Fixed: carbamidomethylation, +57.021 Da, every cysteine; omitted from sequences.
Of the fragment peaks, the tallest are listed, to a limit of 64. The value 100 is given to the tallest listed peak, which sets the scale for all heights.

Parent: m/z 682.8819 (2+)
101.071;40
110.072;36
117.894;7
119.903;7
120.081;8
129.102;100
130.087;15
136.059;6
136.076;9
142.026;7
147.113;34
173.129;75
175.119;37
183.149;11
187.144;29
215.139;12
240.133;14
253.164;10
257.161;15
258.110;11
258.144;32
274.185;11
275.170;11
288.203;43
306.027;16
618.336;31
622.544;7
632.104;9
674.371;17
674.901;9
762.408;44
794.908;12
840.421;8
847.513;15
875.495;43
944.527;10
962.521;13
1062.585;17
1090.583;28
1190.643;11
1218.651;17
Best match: LRLESYISQQK (99%)
Modifications: none | Molecular formula: C60H101N17O19 | Theoretical neutral mass: 1363.7460 Da | Backbone bonds with an ion: 5 of 10 | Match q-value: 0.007 | Precursor neutral mass: 1363.749 Da | Order not shown by the fragments: L1-Y6
Fragment ions:
101.071;40 imm. Q
110.072;36 none
117.894;7 none
119.903;7 none
120.081;8 none
129.102;100 y1-H2O
130.087;15 y1-NH3
136.059;6 none
136.076;9 imm. Y
142.026;7 none
147.113;34 y1
173.129;75 none
175.119;37 none
183.149;11 none
187.144;29 none
215.139;12 none
240.133;14 none
253.164;10 b2-NH3
257.161;15 y2-H2O
258.110;11 none
258.144;32 y2-NH3
274.185;11 none
275.170;11 y2
288.203;43 none
306.027;16 none
618.336;31 none
622.544;7 none
632.104;9 none
674.371;17 precursor-NH3++
674.901;9 none
762.408;44 b6
794.908;12 none
840.421;8 none
847.513;15 none
875.495;43 b7
944.527;10 b8-H2O
962.521;13 b8
1062.585;17 a9
1090.583;28 b9
1190.643;11 a10
1218.651;17 b10

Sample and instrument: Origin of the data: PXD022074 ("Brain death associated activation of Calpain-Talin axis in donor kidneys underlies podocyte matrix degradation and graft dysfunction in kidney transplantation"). Sample organism: Homo sapiens. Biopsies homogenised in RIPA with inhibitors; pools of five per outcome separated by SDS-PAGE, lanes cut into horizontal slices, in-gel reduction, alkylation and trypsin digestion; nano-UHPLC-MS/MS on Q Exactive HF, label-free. The sample: run type: fraction series; material: kidney cortex biopsy, pooled; fraction: gel slice 06. Enzyme: trypsin. Measured on Q Exactive HF.